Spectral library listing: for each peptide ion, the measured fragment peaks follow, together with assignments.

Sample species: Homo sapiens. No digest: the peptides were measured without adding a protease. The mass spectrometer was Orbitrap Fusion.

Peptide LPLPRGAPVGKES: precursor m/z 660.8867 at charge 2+
1320.761, 100% <prec>; 173.473, 79%; 1215.719, 42% <b12>; 958.584, 36% <b10>; 129.102, 33%; 948.436, 27%;
1320.603, 24%; 901.560, 24% <b9>; 1008.549, 22%; 604.345, 20% <y12(2+)>; 1256.598, 19%; 358.160, 17%;
997.539, 12% <y10>; 884.435, 11%; 873.562, 10% <a9>; 705.436, 10% <b7>; 186.123, 10%; 226.118, 8% <internal GAP>;
651.880, 8% <prec-18(2+)>; 853.072, 7%; 697.979, 7%; 355.566, 6%; 551.821, 6%; 211.144, 6% <b2>;
557.219, 5%; 245.076, 5%; 258.146, 4%; 218.872, 4%; 260.808, 4%; 137.145, 4%;
193.267, 4%; 227.065, 4%; 130.986, 3%; 183.149, 3% <a2>; 101.071, 3%; 136.100, 3%;
629.304, 3%; 125.915, 3%; 110.963, 3%; 116.071, 2%
Match probability: 0.99

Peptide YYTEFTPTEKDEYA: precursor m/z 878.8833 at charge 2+
952.425, 100% <y8>; 136.076, 89% <immonium Y>; 299.139, 81% <a2>; 863.377, 62%; 700.315, 47% <internal PTEKDE>; 1053.474, 47% <y9>;
327.134, 43% <b2>; 1430.631, 31% <y12>; 1200.541, 26% <y10>; 625.284, 26% <y5>; 253.118, 22% <y2>; 1504.643, 22% <b12>;
571.273, 20% <internal PTEKD>; 410.171, 19% <b3-18>; 456.245, 18% <internal PTEK>; 1178.520, 18%; 801.364, 17%; 672.321, 16%;
231.097, 16% <internal TE>; 948.426, 16%; 539.215, 15% <b4-18>; 378.165, 14% <internal TEF>; 964.423, 13%; 1049.473, 13%;
173.476, 12%; 428.181, 11% <b3>; 328.149, 10% <internal PTE>; 376.149, 10%; 770.139, 10%; 1341.574, 9%;
754.325, 8% <y6>; 1329.575, 8% <y11>; 1111.481, 7%; 934.415, 7% <y8-18>; 553.261, 6%; 1035.464, 6% <y9-18>;
557.229, 6% <b4>; 557.291, 6%; 624.267, 5%; 769.320, 5%
Match probability: 0.99

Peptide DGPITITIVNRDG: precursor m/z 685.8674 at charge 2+
988.541, 100% <y9>; 774.409, 76% <y7>; 887.494, 60% <y8>; 673.361, 17% <y6>; 560.279, 16% <y5>; 183.149, 13% <internal PI-28>;
270.108, 11% <b3>; 1101.624, 10% <y10>; 466.229, 10% <b5-18>; 355.197, 8% <a4>; 461.209, 6% <y4>; 579.312, 6% <b6-18>;
337.187, 4% <y6(2+)>; 484.237, 4% <b5>; 970.528, 4% <y9-18>; 383.193, 3% <b4>; 312.191, 3% <internal PIT>; 294.180, 3% <internal PIT-18>;
448.218, 3%; 252.097, 2% <b3-18>; 680.362, 2% <b7-18>; 1180.664, 2% <b11>; 173.469, 2%; 211.144, 2% <internal PI>;
456.243, 2% <a5>; 756.400, 2% <y7-18>; 215.138, 1% <internal IT>; 795.199, 1%; 869.488, 1% <y8-18>; 347.167, 1% <y3>;
438.236, 1%; 551.320, 1% <y10(2+)>; 662.351, 1%; 699.380, 1%
Match probability: 0.99

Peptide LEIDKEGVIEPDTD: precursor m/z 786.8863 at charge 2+
447.172, 100% <y4>; 884.471, 61% <b8>; 1126.597, 55% <b10>; 429.162, 45% <y4-18>; 213.087, 38% <internal PD>; 243.133, 34% <b2>;
997.556, 29% <b9>; 314.134, 28% <internal PDT>; 235.092, 26% <y2>; 771.388, 22%; 642.345, 21%; 728.382, 19% <b6>;
215.139, 19% <a2>; 217.082, 17% <y2-18>; 656.361, 13%; 1013.512, 13%; 856.477, 13% <a8>; 425.166, 13%;
332.108, 13% <y3-18>; 1330.635, 12% <y12>; 755.428, 11%; 1217.554, 10% <y11>; 710.370, 10% <b6-18>; 1108.585, 9% <b10-18>;
866.460, 9% <b8-18>; 995.504, 9%; 576.214, 8% <y5>; 599.339, 8% <b5>; 1338.674, 7% <b12>; 471.244, 7% <b4>;
350.119, 7% <y3>; 753.374, 7%; 529.261, 7%; 189.087, 6%; 527.320, 6%; 1098.601, 6% <a10>;
286.140, 6% <internal EGV>; 979.545, 6% <b9-18>; 185.092, 5% <internal PD-28>; 540.193, 5%
Match probability: 0.99